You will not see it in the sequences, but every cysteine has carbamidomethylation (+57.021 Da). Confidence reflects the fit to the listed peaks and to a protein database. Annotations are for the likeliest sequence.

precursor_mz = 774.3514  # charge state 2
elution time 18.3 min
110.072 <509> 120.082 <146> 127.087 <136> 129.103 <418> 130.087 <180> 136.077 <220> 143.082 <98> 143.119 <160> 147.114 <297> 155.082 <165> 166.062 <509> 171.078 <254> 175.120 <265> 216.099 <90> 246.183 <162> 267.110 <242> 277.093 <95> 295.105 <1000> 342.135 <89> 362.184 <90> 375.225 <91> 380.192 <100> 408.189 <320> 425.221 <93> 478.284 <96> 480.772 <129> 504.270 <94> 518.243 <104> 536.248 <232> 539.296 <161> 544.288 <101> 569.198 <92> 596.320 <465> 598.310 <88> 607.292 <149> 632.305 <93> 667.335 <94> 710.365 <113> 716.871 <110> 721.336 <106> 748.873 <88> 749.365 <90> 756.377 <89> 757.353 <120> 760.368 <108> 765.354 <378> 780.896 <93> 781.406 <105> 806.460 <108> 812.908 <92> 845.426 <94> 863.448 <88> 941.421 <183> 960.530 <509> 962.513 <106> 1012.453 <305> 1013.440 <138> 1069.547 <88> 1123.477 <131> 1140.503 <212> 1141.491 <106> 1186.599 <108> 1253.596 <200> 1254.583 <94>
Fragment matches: y1 +K at 147.114 | y2 +V at 246.183 | y3 +E at 375.225 | y4 +E at 504.270 | y5 +Y at 667.335 | y8 +ANC at 1012.453 | y9 +Q at 1140.503 | y10 +L at 1253.596 | b1 +[+27.9949]-H at 166.062 | b2 +E at 295.105 | b3 +L at 408.189 | b4 +Q at 536.248 | b5 +A at 607.292 | b6 +N at 721.336 | y1-H2O at 129.103 | y1-NH3 at 130.087 | y9-NH3 at 1123.477 | b2-H2O at 277.093 | b4-H2O at 518.243 | a2 at 267.110 | a3 at 380.192 | H immonium at 110.072 | Y immonium at 136.077
Sequence: [+27.9949]-HELQANCYEEVK
Probability correct: 0.90
Runners-up: n/a
Molecular formula: C65H98N18O24S
Calculated mass: 1546.6722 Da
Explained intensity: 50%
Cleavages seen: 11 of 11
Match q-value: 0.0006
Source protein: Cofilin-1 (CFL1, P23528)
Organism: Homo sapiens
Measured neutral mass: 1546.688 Da

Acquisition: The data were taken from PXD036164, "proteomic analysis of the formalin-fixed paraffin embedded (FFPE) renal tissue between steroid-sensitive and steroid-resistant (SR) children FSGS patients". The biological source of the sample is Homo sapiens. Conditions of this sample: material: kidney biopsy, formalin-fixed paraffin-embedded; clinical group: focal segmental glomerulosclerosis (children). Enzyme used for proteolysis: trypsin. Spectra were acquired by HCD fragmentation; the instrument was Q Exactive HF.